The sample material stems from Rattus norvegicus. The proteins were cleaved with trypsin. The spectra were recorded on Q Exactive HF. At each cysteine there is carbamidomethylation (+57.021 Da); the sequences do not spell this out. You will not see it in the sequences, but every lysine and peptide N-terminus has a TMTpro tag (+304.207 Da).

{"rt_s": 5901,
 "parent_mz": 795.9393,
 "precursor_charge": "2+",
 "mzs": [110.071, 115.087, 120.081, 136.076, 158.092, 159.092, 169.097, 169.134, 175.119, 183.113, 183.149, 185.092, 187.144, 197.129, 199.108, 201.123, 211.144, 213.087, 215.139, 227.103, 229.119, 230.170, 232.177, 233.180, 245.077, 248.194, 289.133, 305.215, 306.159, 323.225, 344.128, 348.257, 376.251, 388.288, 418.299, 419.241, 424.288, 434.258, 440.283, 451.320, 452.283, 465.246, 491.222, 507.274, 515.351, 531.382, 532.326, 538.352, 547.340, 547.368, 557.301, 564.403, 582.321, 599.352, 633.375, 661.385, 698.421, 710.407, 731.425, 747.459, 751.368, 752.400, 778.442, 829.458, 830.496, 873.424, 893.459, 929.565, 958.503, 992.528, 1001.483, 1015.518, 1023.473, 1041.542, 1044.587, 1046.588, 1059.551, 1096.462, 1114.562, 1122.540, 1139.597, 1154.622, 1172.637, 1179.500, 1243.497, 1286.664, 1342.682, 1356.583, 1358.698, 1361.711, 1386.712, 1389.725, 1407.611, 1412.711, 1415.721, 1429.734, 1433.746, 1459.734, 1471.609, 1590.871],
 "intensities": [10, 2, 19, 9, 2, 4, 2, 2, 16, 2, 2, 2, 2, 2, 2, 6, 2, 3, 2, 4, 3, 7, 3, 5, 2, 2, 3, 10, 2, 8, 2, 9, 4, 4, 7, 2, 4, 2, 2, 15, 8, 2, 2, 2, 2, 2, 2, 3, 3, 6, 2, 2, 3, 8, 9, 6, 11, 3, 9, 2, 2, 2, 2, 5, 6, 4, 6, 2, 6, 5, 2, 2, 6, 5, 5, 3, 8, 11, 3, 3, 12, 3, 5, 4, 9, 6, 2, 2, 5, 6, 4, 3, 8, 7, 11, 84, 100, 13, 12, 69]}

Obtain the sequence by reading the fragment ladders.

Precursor m/z = 795.9393, charge = 2+, neutral mass = 1589.864 Da.

The y-ion series, read from the C-terminus, with a start of 19.018 (water plus a proton):
y1 175.119: +156.101 = R
y2 306.159: +131.040 = M
y3 419.241: +113.082 = L/I
y4 532.326: +113.085 = L/I
y5 633.375: +101.049 = T
y7 893.459: +260.084 = a gap that may be E + M (this step gives no order)
y8 992.528: +99.069 = V
y9 1139.597: +147.069 = F
The last y ion falls 451.27 short of MH+, which corresponds to F with the terminal +304.21

Reading from the N-terminal end, the b series starts at a proton (1.007):
b1 452.283: +451.276 = F with the terminal +304.21
b2 599.352: +147.069 = F
b3 698.421: +99.069 = V
b4 829.458: +131.037 = M
b5 958.503: +129.045 = E
b6 1059.551: +101.048 = T
b7 1172.637: +113.086 = L/I
From the final b ion to the whole peptide (MH+ minus water): 400.22 = a gap, not read here

Sequence matched: FFVMETIIMR (theoretical mass 1589.863 Da). The ladders do not distinguish L from I.

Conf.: 99%
Fragment assignments: {"175.119": "y1+", "306.159": "y2+", "419.241": "y3+", "532.326": "y4+", "633.375": "y5+", "893.459": "y7+", "992.528": "y8+", "1139.597": "y9+", "452.283": "b1+", "599.352": "b2+", "698.421": "b3+", "829.458": "b4+", "958.503": "b5+", "1059.551": "b6+", "1172.637": "b7+", "158.092": "y1-NH3+", "289.133": "y2-NH3+", "1041.542": "b6-H2O+", "1154.622": "b7-H2O+", "424.288": "a1+", "1590.871": "p+", "120.081": "imm F", "305.215": "whole tag"}